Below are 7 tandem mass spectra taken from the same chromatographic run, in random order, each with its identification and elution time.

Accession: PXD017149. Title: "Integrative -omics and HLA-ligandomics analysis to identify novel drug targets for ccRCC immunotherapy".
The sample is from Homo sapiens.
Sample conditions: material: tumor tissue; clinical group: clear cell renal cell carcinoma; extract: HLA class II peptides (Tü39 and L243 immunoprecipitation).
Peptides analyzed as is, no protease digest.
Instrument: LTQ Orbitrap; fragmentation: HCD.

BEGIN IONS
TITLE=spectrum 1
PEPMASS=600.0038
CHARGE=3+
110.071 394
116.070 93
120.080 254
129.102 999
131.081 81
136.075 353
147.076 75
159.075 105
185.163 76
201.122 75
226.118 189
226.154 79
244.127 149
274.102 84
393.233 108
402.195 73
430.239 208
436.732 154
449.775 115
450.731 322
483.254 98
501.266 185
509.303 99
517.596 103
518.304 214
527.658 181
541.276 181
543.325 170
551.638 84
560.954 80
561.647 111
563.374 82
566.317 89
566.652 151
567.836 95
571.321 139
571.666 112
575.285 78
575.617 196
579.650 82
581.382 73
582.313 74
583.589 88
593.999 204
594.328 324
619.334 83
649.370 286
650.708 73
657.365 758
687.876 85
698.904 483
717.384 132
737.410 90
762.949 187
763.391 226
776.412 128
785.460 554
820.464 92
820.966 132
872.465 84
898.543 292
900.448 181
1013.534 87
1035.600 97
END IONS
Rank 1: TGDKVYVHLKNLASRP
Probability correct: 0.99
Other candidates: -
Peak identities: 657.365 y6, 785.460 y7, 698.904 y12 2+, 110.071 imm H, 136.075 imm Y, 594.328 prec-NH3 3+, 450.731 b8 2+, 898.543 y8, 649.370 y11 2+, 763.391 b7, 518.304 y9 2+, 430.239 y4, 593.999 prec-H2O 3+, 762.949 y13 2+, 501.266 b5, 900.448 b8, 543.325 y5, 566.652 y15 3+ M+1, 244.127 int. DK, 571.321 b10 2+, 820.966 y14 2+ M+1, 449.775 y8 2+, 393.233 y7 2+, 159.075 b2, 509.303 y9-H2O 2+, 483.254 b5-H2O, 1035.600 y9, 567.836 y10 2+, 116.070 y1, 820.464 y14 2+, 566.317 y15 3+, 1013.534 b9, 274.102 b3, 619.334 b11-H2O 2+, 131.081 a2, 402.195 b4
RT (min): 44.5

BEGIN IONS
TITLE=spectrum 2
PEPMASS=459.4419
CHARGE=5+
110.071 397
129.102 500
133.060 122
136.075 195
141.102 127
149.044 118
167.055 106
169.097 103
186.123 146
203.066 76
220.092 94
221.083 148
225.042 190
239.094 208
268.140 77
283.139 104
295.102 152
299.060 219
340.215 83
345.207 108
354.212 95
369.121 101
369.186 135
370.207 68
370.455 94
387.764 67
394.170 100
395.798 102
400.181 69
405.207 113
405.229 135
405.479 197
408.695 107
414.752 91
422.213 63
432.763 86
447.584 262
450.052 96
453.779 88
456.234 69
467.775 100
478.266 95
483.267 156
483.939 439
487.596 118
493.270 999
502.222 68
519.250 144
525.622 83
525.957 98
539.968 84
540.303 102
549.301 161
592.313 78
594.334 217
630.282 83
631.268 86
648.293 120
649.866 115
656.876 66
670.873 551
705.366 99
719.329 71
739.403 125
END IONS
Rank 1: (pyro)-QRTPKIQVYSRHPAENGKSN
Probability correct: 0.99
Other candidates: -
Peak identities: 493.270 b12 3+, 670.873 b11 2+, 110.071 imm H, 447.584 b11 3+, 594.334 b5, 136.075 imm Y, 549.301 b9 2+, 186.123 int. GK, 519.250 y5, 369.186 b3, 141.102 int. PA-CO, 739.403 b12 2+, 133.060 y1, 648.293 y6, 405.207 y4, 345.207 b6-H2O 2+, 408.695 y8 2+, 169.097 int. PA, 540.303 b9-H2O 2+, 467.775 b8 2+, 525.957 b13 3+ M+1, 354.212 b6 2+, 220.092 y2, 631.268 y6-NH3, 630.282 y6-H2O, 525.622 b13 3+, 592.313 b15 3+, 268.140 b2, 203.066 y2-NH3, 719.329 y7, 400.181 y8-NH3 2+, 502.222 y5-NH3
RT (min): 33.4

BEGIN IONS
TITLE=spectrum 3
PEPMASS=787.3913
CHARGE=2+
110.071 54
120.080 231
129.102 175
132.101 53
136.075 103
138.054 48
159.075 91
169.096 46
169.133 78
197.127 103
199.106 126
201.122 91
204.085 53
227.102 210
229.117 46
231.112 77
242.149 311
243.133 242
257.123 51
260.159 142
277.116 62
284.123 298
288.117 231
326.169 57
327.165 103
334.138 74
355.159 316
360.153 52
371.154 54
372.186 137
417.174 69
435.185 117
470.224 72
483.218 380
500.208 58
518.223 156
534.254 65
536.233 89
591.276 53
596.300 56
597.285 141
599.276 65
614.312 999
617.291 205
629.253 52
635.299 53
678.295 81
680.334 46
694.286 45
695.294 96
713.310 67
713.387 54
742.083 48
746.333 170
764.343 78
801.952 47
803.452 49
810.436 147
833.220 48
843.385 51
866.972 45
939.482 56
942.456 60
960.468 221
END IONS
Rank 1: TGEFTVEPVPEGAQL
Probability correct: 0.99
Other candidates: -
Peak identities: 614.312 y6, 483.218 int. PEGAQ, 355.159 int. PEGA, 242.149 y2-H2O, 284.123 int. PEG, 243.133 y2-NH3, 120.080 imm F, 288.117 b3, 960.468 b9, 227.102 int. EP, 617.291 b6-H2O, 746.333 b7-H2O, 518.223 b5-H2O, 810.436 y8, 260.159 y2, 597.285 y6-NH3, 199.106 int. EP-CO, 435.185 b4, 197.127 int. PV, 159.075 b2, 201.122 int. TV, 536.233 b5, 169.133 int. PV-CO, 764.343 b7, 334.138 int. GEF, 417.174 b4-H2O, 277.116 int. EF, 942.456 b9-H2O, 326.169 int. VEP, 939.482 y9, 596.300 y6-H2O, 713.387 y7, 635.299 b6, 132.101 y1, 257.123 int. GAQ, 843.385 b8-H2O, 229.117 int. VE
RT (min): 77.7

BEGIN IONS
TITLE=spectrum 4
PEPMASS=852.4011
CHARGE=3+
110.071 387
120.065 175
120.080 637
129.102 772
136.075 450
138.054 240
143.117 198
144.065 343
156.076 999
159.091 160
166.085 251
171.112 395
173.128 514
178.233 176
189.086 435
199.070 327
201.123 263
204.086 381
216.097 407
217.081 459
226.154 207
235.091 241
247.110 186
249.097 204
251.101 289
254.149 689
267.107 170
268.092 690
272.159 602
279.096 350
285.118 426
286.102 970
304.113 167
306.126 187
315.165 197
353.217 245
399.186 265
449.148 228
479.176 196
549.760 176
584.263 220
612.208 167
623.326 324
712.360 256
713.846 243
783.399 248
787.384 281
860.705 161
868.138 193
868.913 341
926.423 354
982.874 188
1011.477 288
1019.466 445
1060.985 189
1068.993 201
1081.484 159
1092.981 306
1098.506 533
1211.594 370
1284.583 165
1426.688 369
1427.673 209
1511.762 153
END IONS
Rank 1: VATVM(ox)WDYFSQLSNNAKEAVEH
Probability correct: 0.99
Other candidates: -
Peak identities: 156.076 y1, 254.149 b3-H2O, 120.080 imm F, 272.159 b3, 1098.506 y10, 173.128 int. TV-CO, 136.075 imm Y, 1019.466 y17 2+, 285.118 y2, 216.097 int. SQ, 171.112 b2, 110.071 imm H, 1211.594 y11, 1426.688 y13, 926.423 y16 2+, 279.096 int. DY, 868.913 y15 2+, 1092.981 y18 2+, 251.101 int. DY-CO, 1011.477 y9, 787.384 y14 2+, 201.123 int. TV, 712.360 y6, 783.399 y7, 353.217 b4-H2O, 713.846 y13 2+, 449.148 int. M(ox)WD, 584.263 y5, 143.117 a2, 315.165 int. LSN, 1060.985 y18-CH4SO 2+, 247.110 int. VM(ox), 549.760 y10 2+, 267.107 y2-H2O, 612.208 int. M(ox)WDY, 159.091 imm W, 1081.484 y10-NH3
RT (min): 79.1

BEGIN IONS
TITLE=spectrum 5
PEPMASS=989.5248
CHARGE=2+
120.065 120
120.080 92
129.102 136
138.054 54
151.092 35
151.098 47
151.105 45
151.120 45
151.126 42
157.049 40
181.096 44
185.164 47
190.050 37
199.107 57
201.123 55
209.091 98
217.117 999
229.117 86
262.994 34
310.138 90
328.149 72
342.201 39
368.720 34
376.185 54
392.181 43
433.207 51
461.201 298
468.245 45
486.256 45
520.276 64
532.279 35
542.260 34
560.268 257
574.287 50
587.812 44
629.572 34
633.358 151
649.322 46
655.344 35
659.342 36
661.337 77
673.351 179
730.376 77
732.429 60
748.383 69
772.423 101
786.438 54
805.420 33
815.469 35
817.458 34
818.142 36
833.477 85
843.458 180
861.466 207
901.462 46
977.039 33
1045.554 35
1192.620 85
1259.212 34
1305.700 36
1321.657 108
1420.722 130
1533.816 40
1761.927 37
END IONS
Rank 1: EVKEYVLPSFEVIVEPT
Probability correct: 0.99
Other candidates: -
Peak identities: 217.117 y2, 461.201 int. PSFE, 560.268 int. PSFEV, 861.466 b7, 843.458 b7-H2O, 673.351 int. PSFEVI, 1420.722 b12, 120.065 y1, 1321.657 b11, 120.080 imm F, 229.117 b2, 833.477 a7, 1192.620 b10, 730.376 b6-H2O, 661.337 b11 2+, 328.149 y3-H2O, 748.383 b6, 520.276 int. VKEY, 199.107 y2-H2O, 201.123 a2, 376.185 int. FEV, 649.322 b5, 486.256 b4, 468.245 b4-H2O, 587.812 b10-H2O 2+, 392.181 int. EYV, 1533.816 b13, 342.201 int. EVI, 1761.927 b15, 1045.554 b9
RT (min): 88.5

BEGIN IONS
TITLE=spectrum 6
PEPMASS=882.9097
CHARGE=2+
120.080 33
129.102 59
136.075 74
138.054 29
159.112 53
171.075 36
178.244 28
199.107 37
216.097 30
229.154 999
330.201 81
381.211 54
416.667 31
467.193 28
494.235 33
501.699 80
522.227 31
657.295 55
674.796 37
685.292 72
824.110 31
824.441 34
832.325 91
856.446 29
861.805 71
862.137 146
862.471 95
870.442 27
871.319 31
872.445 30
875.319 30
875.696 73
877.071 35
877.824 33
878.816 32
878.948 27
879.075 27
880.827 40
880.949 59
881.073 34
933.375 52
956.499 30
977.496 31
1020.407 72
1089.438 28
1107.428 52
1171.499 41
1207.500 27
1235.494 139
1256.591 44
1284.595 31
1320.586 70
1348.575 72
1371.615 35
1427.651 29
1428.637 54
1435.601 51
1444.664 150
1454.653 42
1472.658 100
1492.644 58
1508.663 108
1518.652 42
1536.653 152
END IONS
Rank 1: RDSYYM(ox)TSSQLSTPL
Probability correct: 0.99
Other candidates: -
Peak identities: 229.154 y2, 1536.653 b13, 1235.494 b10, 1508.663 a13, 1472.658 b13-CH4SO, 832.325 b6, 330.201 y3, 501.699 b8-H2O 2+, 136.075 imm Y, 1020.407 b8, 685.292 b5, 1348.575 b11, 1320.586 a11, 657.295 a5, 933.375 b7, 1107.428 b9, 1435.601 b12, 1518.652 b13-H2O, 1171.499 b10-CH4SO, 674.796 b11 2+, 199.107 int. TP, 1371.615 b12-CH4SO, 494.235 a4, 522.227 b4, 216.097 int. SQ, 1089.438 b9-H2O, 467.193 b7 2+, 1207.500 a10
RT (min): 58.6

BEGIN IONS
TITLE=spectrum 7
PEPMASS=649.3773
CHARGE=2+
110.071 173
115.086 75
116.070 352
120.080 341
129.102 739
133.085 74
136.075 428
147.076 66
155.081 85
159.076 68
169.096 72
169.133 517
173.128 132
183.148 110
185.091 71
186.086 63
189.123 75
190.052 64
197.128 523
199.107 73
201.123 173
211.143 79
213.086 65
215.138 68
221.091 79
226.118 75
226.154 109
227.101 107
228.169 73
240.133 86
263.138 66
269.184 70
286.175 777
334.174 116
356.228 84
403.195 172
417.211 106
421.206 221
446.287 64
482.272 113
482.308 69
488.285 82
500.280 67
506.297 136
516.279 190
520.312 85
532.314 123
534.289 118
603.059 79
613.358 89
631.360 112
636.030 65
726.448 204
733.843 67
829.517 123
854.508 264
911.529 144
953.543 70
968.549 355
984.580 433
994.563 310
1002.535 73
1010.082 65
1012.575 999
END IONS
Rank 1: ETRILLQGTPVA
Probability correct: 0.99
Other candidates: -
Peak identities: 1012.575 b9, 286.175 y3, 984.580 a9, 994.563 b9-H2O, 854.508 b7, 726.448 b6, 911.529 b8, 482.272 b4-H2O, 613.358 b5, 189.123 y2, 500.280 b4, 213.086 b2-H2O
RT (min): 60.0